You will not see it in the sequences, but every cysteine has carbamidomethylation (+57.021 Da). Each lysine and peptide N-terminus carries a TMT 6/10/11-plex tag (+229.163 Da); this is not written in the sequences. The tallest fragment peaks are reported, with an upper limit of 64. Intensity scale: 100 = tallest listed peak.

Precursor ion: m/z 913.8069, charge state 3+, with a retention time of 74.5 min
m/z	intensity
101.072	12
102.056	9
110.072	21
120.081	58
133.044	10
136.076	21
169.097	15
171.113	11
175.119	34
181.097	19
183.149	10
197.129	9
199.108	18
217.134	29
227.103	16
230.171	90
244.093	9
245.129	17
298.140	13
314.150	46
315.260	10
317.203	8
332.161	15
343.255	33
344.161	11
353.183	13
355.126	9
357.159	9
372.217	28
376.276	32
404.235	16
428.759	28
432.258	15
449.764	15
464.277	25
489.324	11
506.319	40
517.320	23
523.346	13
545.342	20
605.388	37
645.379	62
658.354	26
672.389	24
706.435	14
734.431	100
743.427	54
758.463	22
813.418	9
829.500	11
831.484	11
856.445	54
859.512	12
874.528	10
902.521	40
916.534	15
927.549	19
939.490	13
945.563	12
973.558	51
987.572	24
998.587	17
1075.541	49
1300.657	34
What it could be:
* LYVEPAAPFSAPTYM[+15.9949]PTPEAVSR 99%
Precursor mass error: +5.8 ppm | Bond coverage: 10 of 22 | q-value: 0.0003 | Source protein: Titin (Ttn, A2ASS6) | Position in protein: 1381-1403
Peak identities: 175.119 is y1 +R | 432.258 is y4 +AVS | 658.354 is y6 +PE | 343.255 is b1 +L | 506.319 is b2 +Y | 605.388 is b3 +V | 734.431 is b4 +E | 831.484 is b5 +P | 902.521 is b6 +A | 973.558 is b7 +A | 939.490 is y9-CH4SO | 1300.657 is y12-CH4SO | 315.260 is a1 | 706.435 is a4 | 874.528 is a6 | 945.563 is a7 | 298.140 is internal-EPA | 314.150 is internal-PFS-H2O | 332.161 is internal-PFS | 102.056 is Imm-E | 120.081 is Imm-F | 136.076 is Imm-Y | 230.171 is intact tag

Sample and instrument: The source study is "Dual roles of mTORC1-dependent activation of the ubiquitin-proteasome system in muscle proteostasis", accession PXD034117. Source species: Mus musculus. Recorded for this sample: material: skeletal muscle. Enzymatic digestion was performed using trypsin. The instrument was Q Exactive HF.